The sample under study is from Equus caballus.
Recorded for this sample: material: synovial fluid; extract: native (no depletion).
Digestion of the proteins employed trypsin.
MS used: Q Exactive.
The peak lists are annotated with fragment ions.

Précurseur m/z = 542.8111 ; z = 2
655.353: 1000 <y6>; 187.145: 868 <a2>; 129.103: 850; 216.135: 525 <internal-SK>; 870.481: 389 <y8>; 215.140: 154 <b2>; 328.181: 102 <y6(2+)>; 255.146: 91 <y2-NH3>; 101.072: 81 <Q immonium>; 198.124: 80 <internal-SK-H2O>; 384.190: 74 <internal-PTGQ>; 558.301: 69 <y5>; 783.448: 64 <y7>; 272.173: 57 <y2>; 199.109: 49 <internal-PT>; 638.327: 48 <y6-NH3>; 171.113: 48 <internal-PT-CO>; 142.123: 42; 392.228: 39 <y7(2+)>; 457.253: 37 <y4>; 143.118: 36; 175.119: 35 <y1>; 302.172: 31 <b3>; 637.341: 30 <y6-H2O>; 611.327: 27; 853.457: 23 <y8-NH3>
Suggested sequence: TISKPTGQPR - 0.99
Modifications: none
Elemental formula: C46H81N15O15
Share of listed intensity explained: 80%
Cleavages seen: 7 of 9
Precursor neutral mass: 1083.608 Da
Residues the ladder does not order: T1-I2, G7-Q8